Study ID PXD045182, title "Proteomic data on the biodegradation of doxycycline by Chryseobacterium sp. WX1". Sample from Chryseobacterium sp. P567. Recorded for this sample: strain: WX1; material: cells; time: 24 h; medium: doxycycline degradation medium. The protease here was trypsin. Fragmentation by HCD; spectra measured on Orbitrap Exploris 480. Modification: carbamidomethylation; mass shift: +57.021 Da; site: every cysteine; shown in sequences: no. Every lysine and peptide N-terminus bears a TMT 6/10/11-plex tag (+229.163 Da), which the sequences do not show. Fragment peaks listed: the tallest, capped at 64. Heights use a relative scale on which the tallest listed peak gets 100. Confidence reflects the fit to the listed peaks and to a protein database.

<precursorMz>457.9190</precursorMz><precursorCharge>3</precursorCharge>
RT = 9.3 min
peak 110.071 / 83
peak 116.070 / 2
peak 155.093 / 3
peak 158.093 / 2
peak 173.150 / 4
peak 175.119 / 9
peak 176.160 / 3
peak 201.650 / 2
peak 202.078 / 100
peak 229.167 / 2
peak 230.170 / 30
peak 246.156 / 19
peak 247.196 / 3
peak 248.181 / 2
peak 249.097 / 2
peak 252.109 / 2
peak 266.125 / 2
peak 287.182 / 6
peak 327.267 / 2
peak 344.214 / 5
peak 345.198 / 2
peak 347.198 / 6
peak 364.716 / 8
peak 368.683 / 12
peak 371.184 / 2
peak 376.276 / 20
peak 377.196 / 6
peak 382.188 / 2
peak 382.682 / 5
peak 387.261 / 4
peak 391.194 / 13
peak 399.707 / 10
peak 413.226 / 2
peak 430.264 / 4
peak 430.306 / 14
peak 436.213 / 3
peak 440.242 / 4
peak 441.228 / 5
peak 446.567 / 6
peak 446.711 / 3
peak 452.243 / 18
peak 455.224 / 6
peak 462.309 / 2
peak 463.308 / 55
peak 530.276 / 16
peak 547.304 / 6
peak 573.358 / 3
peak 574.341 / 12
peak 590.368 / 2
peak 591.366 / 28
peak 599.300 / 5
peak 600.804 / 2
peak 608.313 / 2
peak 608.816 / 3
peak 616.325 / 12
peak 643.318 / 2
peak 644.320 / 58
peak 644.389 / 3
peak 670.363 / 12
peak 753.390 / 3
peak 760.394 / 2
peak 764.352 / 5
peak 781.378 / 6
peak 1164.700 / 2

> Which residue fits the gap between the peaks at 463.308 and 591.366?
They sit 128.058 apart, and that matches glutamine (Q) (residue mass 128.059).

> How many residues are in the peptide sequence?
8 amino acid residues.

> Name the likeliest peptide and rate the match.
{"NDANHQSK": "99%"}

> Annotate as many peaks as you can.
imm. H: 110.071
whole tag: 230.170
int NH: 252.109
int HQ: 266.125
y3-H2O^2+: 287.182
b1: 344.214
y4^2+: 364.716
y1: 376.276
b5-H2O^2+: 382.188
b5-NH3^2+: 382.682
b5^2+: 391.194
y5-NH3^2+: 413.226
b2-H2O: 441.228
b6-NH3^2+: 446.711
precursor-NH3^3+: 452.243
b6^2+: 455.224
y2: 463.308
b3: 530.276
y3-H2O: 573.358
y3-NH3: 574.341
y3: 591.366
a4: 616.325
b4: 644.320
a5: 753.390
b5-NH3: 764.352
b5: 781.378

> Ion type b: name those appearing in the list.
b1, b3, b4, b5 and b6.

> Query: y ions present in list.
y1, y2, y3 and y4.

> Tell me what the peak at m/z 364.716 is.
The peak at m/z 364.716 is the ion y4^2+, which here means the last 4 residues (HQSK), charge 2+.

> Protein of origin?
Pyridoxamine 5'-phosphate oxidase (EU348_03595, A0A411DJ08, Chryseobacterium indologenes), residues 165 to 172.